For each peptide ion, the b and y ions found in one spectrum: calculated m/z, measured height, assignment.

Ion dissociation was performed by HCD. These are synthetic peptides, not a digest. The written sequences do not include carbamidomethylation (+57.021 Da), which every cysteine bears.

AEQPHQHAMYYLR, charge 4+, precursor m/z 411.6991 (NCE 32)
	peak 175.119 I=420 y1
	peak 201.087 I=160 b2
	peak 226.137 I=20 y3²⁺
	peak 276.796 I=20 b7³⁺
	peak 288.203 I=350 y2
	peak 300.475 I=10 b8³⁺
	peak 307.668 I=30 y4²⁺
	peak 329.146 I=50 b3
	peak 373.189 I=10 y5²⁺
	peak 406.866 I=50 y9³⁺
	peak 414.691 I=260 b7²⁺
	peak 439.217 I=160 y10³⁺
	peak 450.210 I=190 b8²⁺
	peak 451.266 I=669 y3
	peak 477.237 I=90 y7²⁺
	peak 515.730 I=30 b9²⁺
	peak 541.266 I=40 y8²⁺
	peak 563.257 I=10 b5
	peak 609.795 I=350 y9²⁺
	peak 614.330 I=999 y4
	peak 658.322 I=360 y10²⁺
	peak 691.316 I=30 b6
	peak 745.370 I=569 y5
	peak 816.407 I=430 y6
	peak 828.375 I=40 b7
	peak 899.412 I=20 b8
	peak 953.466 I=330 y7
	peak 1081.525 I=220 y8
	peak 1218.584 I=10 y9

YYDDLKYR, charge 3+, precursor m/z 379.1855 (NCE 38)
	peak 175.119 I=375 y1
	peak 290.184 I=125 y4²⁺
	peak 338.182 I=999 y2
	peak 347.698 I=62 y5²⁺
	peak 405.211 I=62 y6²⁺
	peak 466.277 I=937 y3
	peak 579.361 I=562 y4
	peak 694.388 I=375 y5
	peak 809.415 I=375 y6

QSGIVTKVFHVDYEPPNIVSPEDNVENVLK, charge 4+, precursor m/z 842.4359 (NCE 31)
	peak 147.113 I=250 y1
	peak 216.098 I=117 b2
	peak 260.197 I=183 y2
	peak 273.119 I=83 b3
	peak 359.265 I=50 y3
	peak 386.203 I=133 b4
	peak 473.308 I=200 y4
	peak 485.272 I=67 b5
	peak 492.261 I=50 b13³⁺
	peak 535.275 I=50 b14³⁺
	peak 567.626 I=216 b15³⁺
	peak 578.796 I=899 y10²⁺
	peak 602.351 I=200 y5
	peak 622.312 I=300 y11²⁺
	peak 656.356 I=83 b12²⁺
	peak 701.419 I=50 y6
	peak 737.888 I=100 b13²⁺
	peak 802.409 I=583 b14²⁺
	peak 813.483 I=33 b8
	peak 815.462 I=216 y7
	peak 833.936 I=133 y15²⁺
	peak 850.936 I=266 b15²⁺
	peak 851.427 I=300 b23³⁺
	peak 889.441 I=83 b24³⁺
	peak 899.462 I=50 b16²⁺
	peak 930.489 I=333 y8
	peak 956.484 I=899 b17²⁺
	peak 960.551 I=83 b9
	peak 1013.026 I=283 b18²⁺
	peak 1028.515 I=50 y18²⁺
	peak 1059.532 I=200 y9
	peak 1097.610 I=83 b10
	peak 1156.584 I=999 y10
	peak 1243.616 I=833 y11
	peak 1342.685 I=183 y12
	peak 1474.769 I=67 b13
	peak 1603.812 I=300 b14

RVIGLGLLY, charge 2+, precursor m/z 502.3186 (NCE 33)
	peak 182.081 I=350 y1
	peak 295.165 I=160 y2
	peak 298.698 I=20 b6²⁺
	peak 369.261 I=10 b3
	peak 426.282 I=20 b4
	peak 539.366 I=50 b5
	peak 596.388 I=470 b6
	peak 709.472 I=999 b7
	peak 822.556 I=360 b8

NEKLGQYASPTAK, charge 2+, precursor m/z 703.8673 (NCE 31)
	peak 147.113 I=80 y1
	peak 218.150 I=107 y2
	peak 244.093 I=266 b2
	peak 319.198 I=27 y3
	peak 372.188 I=200 b3
	peak 416.250 I=466 y4
	peak 485.272 I=480 b4
	peak 503.282 I=226 y5
	peak 542.293 I=80 b5
	peak 574.320 I=173 y6
	peak 582.325 I=586 y11²⁺
	peak 646.846 I=93 y12²⁺
	peak 670.352 I=80 b6
	peak 737.383 I=253 y7
	peak 833.415 I=40 b7
	peak 865.441 I=120 y8
	peak 904.452 I=120 b8
	peak 922.463 I=999 y9
	peak 991.484 I=93 b9
	peak 1035.547 I=679 y10
	peak 1163.642 I=186 y11
	peak 1260.622 I=40 b12

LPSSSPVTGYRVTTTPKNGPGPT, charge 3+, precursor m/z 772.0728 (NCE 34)
	peak 120.066 I=80 y1
	peak 211.144 I=280 b2
	peak 217.118 I=699 y2
	peak 274.140 I=160 y3
	peak 298.176 I=170 b3
	peak 371.193 I=619 y4
	peak 385.208 I=90 b4
	peak 428.214 I=410 y5
	peak 472.240 I=70 b5
	peak 542.257 I=150 y6
	peak 767.405 I=440 y8
	peak 773.405 I=120 y15²⁺
	peak 823.928 I=280 y16²⁺
	peak 868.452 I=70 y9
	peak 873.463 I=70 y17²⁺
	peak 921.989 I=999 y18²⁺
	peak 965.505 I=320 y19²⁺
	peak 969.500 I=80 y10
	peak 1009.021 I=410 y20²⁺
	peak 1052.537 I=919 y21²⁺
	peak 1101.063 I=160 y22²⁺

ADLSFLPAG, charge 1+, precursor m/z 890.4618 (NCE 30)
	peak 147.076 I=10 y2
	peak 187.071 I=30 b2
	peak 244.129 I=999 y3
	peak 300.155 I=320 b3
	peak 357.213 I=270 y4
	peak 387.187 I=140 b4
	peak 534.256 I=380 b5
	peak 647.340 I=100 b6

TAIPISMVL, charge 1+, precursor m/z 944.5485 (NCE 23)
	peak 286.176 I=40 b3
	peak 383.229 I=60 b4
	peak 496.313 I=120 b5
	peak 583.345 I=90 b6
	peak 659.380 I=999 y6
	peak 714.385 I=250 b7
	peak 772.464 I=110 y7
	peak 813.454 I=539 b8

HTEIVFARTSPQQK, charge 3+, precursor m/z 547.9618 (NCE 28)
	peak 147.113 I=333 y1
	peak 239.114 I=523 b2
	peak 275.171 I=143 y2
	peak 368.156 I=48 b3
	peak 481.241 I=190 b4
	peak 500.283 I=143 y4
	peak 531.788 I=95 y9²⁺
	peak 571.801 I=333 b10²⁺
	peak 580.309 I=143 b5
	peak 581.322 I=143 y10²⁺
	peak 620.328 I=95 b11²⁺
	peak 637.864 I=190 y11²⁺
	peak 684.357 I=476 b12²⁺
	peak 702.386 I=809 y12²⁺
	peak 748.386 I=238 b13²⁺
	peak 752.910 I=999 y13²⁺
	peak 1062.569 I=48 y9

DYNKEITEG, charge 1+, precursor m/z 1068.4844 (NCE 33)
	peak 279.098 I=280 b2
	peak 393.140 I=260 b3
	peak 521.235 I=240 b4
	peak 650.278 I=999 b5
	peak 676.351 I=110 y6
	peak 763.362 I=390 b6
	peak 790.394 I=40 y7
	peak 864.410 I=60 b7
	peak 953.457 I=30 y8
	peak 993.452 I=50 b8

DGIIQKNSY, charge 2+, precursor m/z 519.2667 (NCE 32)
	peak 173.056 I=180 b2
	peak 182.081 I=470 y1
	peak 269.113 I=220 y2
	peak 286.140 I=999 b3
	peak 376.701 I=150 y6²⁺
	peak 383.156 I=70 y3
	peak 399.224 I=110 b4
	peak 428.730 I=20 b8²⁺
	peak 511.251 I=869 y4
	peak 527.282 I=50 b5
	peak 639.310 I=539 y5
	peak 655.377 I=20 b6
	peak 752.394 I=629 y6
	peak 769.420 I=120 b7
	peak 856.452 I=100 b8
	peak 865.478 I=10 y7

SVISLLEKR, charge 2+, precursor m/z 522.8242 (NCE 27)
	peak 175.119 I=70 y1
	peak 187.108 I=480 b2
	peak 300.192 I=130 b3
	peak 303.214 I=200 y2
	peak 329.716 I=30 y5²⁺
	peak 373.232 I=180 y6²⁺
	peak 387.224 I=70 b4
	peak 429.774 I=999 y7²⁺
	peak 432.257 I=110 y3
	peak 479.308 I=60 y8²⁺
	peak 500.308 I=30 b5
	peak 545.341 I=290 y4
	peak 613.392 I=20 b6
	peak 658.425 I=210 y5
	peak 742.435 I=20 b7
	peak 745.457 I=859 y6
	peak 858.541 I=619 y7